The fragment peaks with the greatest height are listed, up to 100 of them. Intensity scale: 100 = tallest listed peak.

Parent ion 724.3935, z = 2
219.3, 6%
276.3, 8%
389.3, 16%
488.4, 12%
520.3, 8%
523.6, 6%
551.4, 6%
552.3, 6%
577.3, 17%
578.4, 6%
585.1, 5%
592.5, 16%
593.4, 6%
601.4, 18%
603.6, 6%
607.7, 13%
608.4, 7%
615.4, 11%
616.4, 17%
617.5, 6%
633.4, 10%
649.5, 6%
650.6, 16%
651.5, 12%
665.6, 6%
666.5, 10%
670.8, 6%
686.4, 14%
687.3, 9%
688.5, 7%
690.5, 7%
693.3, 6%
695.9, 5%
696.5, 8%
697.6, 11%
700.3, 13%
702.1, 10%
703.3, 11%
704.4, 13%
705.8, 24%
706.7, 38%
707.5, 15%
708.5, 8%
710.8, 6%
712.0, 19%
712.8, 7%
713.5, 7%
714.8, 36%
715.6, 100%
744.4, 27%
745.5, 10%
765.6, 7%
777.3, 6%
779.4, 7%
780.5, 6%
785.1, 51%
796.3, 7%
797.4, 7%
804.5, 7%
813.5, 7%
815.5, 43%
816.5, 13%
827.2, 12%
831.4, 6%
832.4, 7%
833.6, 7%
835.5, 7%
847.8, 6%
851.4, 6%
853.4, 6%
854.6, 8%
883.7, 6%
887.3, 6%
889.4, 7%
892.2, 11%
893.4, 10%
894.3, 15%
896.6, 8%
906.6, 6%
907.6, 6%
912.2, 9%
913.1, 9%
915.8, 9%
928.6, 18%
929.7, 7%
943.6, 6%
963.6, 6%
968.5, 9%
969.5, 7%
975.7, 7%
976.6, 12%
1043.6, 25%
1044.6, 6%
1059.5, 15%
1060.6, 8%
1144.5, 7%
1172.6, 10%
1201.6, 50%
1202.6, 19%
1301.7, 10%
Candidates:
- FVGTDLAQQVIEK (prob. 99%)
Chemical formula: C65H106N16O21; Calculated mass: 1446.7718 Da; Precursor mass error: +0.4 ppm; Matched intensity: 41%; Bonds covered: 10 of 12; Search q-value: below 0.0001; Measured neutral mass: 1446.772 Da; Residues whose order the peaks leave open: F1-V2, G3-T4
Matched peaks: a2+ 219.3; a3+ or y2+ 276.3; y3+ 389.3; y4+ 488.4; b5+ 520.3; y11++ 601.4; b6-H2O+ 615.4; y5+ 616.4; y5+ M+1 617.5; b6+ 633.4; b7-H2O+ 686.4; b7+ 704.4; parent-H2O++ 715.6; y6+ 744.4; y6+ M+1 745.5; y7+ 815.5; y7+ M+1 816.5; b8+ 832.4; y8+ 928.6; y8+ M+1 929.7; y9+ 1043.6; y9+ M+1 1044.6; b10+ 1059.5; b10+ M+1 1060.6; b11+ 1172.6; y11+ 1201.6; y11+ M+1 1202.6; b12+ 1301.7

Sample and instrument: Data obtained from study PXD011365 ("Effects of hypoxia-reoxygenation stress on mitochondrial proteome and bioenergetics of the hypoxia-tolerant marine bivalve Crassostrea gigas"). The biological source of the sample is Magallana gigas. Sample details: material: gill mitochondria; extract: phosphoprotein-enriched mitochondrial proteins. Peptides were produced with trypsin as the protease. Expect fragment mass errors of up to 0.5 m/z.